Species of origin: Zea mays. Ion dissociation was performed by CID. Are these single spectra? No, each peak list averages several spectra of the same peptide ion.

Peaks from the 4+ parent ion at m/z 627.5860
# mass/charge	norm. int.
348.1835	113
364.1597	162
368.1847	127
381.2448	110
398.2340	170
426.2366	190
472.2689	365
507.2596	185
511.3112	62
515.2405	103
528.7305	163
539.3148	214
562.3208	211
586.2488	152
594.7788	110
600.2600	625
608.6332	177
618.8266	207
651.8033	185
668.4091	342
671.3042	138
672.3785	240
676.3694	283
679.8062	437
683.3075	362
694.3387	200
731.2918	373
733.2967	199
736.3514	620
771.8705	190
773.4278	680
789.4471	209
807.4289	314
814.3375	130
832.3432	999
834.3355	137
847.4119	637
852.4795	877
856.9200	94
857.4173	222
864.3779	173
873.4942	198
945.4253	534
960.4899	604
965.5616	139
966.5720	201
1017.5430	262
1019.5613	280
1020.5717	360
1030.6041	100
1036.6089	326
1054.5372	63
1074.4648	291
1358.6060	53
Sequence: KPSVAAIQGLALGGGLELTMGC(cam)HAR, 90%
PTMs: carbamidomethylation on C22
Chemical formula: C107H183N33O32S2
Calculated monoisotopic mass: 2506.3148 Da
Bond coverage: 10 of 24
Residues the ladder does not order: K1-Q8, G13-L16, G21-R25
Fragment assignments: b8++ 398.2340 | y9-H2O++ 528.7305 | int PSVAAI 539.3148 | y5 600.2600 | y13-NH3++ 671.3042 | y13++ 679.8062 | y6 731.2918 | y14++ 736.3514 | y15++ 771.8705 | b17-NH3++ 773.4278 | y7-H2O 814.3375 | y7 832.3432 | b9 852.4795 | y17++ 856.9200 | y8 945.4253 | b10 965.5616 | b11-NH3 1019.5613 | b11-NH3 M+1 1020.5717 | b11 1036.6089 | b22-NH3++ 1054.5372 | y9 1074.4648 | y13 1358.6060